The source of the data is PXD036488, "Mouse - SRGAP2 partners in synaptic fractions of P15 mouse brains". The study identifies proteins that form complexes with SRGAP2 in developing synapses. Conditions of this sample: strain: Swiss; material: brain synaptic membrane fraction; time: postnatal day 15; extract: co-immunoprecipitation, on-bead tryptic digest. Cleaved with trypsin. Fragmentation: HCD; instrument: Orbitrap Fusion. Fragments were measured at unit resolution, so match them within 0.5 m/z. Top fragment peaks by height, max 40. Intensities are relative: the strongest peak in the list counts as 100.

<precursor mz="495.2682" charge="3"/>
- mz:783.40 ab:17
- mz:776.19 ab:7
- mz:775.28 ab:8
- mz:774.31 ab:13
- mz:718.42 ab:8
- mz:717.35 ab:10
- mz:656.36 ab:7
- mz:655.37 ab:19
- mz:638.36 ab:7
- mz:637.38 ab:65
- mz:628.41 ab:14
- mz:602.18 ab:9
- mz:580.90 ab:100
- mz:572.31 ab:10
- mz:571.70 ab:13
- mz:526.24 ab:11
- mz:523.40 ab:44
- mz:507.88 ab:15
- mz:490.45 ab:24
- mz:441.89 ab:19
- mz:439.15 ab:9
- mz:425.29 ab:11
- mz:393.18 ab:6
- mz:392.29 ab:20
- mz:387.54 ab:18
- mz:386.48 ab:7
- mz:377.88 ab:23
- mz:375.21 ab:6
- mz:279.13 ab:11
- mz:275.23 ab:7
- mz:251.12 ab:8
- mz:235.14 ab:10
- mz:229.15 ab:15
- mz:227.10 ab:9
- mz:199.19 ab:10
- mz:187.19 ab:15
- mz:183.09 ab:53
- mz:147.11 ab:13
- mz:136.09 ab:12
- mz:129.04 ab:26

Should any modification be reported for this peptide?
The answer is yes: cyclisation to pyroglutamate on the N-terminus.

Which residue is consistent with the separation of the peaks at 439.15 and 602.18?
The peaks are 163.03 apart, matching tyrosine (Y) with residue mass 163.06.

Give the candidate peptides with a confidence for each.
(pyro)-QVLDYVKEGGHKK
Probability correct: 99%

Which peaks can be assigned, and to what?
129.04 [y1-H2O], 136.09 [Y immonium], 147.11 [y1], 183.09 [a2], 235.14 [y4^2], 275.23 [y2], 392.29 [y7^2], 439.15 [b4], 441.89 [y8^2], 523.40 [y9^2], 526.24 [y5], 580.90 [y10^2], 602.18 [b5], 637.38 [y11^2], 655.37 [y6], 656.36 [y6 13C], 783.40 [y7]

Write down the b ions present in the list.
b4 and b5.

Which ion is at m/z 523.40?
The m/z 523.40 peak is y9^2, meaning the last 9 residues (YVKEGGHKK), charge 2+.

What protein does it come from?
FERM, ARHGEF and pleckstrin domain-containing protein 1 (Farp1, F8VPU2), residues 346 to 358.